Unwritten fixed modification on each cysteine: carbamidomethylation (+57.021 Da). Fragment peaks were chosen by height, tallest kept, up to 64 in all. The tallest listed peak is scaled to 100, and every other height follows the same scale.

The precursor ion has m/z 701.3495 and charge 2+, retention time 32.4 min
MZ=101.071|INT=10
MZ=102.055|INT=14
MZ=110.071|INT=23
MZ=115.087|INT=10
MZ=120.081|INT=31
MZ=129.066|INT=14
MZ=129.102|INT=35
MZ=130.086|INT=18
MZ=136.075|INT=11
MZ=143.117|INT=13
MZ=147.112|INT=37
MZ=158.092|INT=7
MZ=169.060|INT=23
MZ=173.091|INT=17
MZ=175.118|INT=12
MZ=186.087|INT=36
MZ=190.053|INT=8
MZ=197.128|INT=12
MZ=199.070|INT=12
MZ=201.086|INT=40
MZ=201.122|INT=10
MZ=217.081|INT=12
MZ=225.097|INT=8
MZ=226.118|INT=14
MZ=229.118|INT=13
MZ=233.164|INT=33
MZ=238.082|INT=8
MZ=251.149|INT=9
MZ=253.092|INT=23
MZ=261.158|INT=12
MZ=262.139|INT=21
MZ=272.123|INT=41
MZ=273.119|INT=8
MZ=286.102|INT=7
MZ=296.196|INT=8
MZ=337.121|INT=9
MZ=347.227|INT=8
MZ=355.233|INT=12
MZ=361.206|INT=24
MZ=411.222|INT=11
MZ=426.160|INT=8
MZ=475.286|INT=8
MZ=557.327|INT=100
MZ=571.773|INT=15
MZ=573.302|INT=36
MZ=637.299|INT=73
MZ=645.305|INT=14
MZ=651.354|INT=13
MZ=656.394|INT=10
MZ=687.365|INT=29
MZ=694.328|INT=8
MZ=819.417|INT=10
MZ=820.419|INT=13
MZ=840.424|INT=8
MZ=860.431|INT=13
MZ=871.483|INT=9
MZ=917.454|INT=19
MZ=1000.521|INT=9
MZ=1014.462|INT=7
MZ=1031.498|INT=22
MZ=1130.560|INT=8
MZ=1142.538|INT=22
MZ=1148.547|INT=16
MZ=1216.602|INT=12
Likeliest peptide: GQSEENTVPVVDK
Confidence: firm
Monoisotopic mass: 1400.6783 Da
Mass error: +4.4 ppm
Matched intensity: 34%
Cleavages seen: 9 of 12
Protein: Matrin-type domain-containing protein (LOC115589118, A0A671TNU1)
Residues: 1564-1576
Protein's organism: Sparus aurata
Observed mass: 1400.684 Da
Order not shown by the fragments: G1-Q2, N6-T7, P9-V10
Peak annotations:
y5: 557.33
y1: 147.11
b2: 186.09
y1-H2O: 129.10
y3: 361.21
b2-NH3: 169.06
y2: 262.14
y1-NH3: 130.09
immonium E: 102.06
y11: 1216.60
PVVD internal: 411.22
y6: 656.39
immonium Q: 101.07
y8: 871.48
y9: 1000.52
b3: 273.12
VPV internal: 296.20
a2: 158.09

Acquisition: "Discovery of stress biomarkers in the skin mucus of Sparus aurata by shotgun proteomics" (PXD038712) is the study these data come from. The material is from Sparus aurata. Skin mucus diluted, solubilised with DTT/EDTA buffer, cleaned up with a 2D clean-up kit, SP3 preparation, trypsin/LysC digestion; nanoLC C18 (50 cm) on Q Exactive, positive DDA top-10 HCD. The sample: material: skin mucus; treatment: hypoxia. The protease here was trypsin. MS instrument: Q Exactive.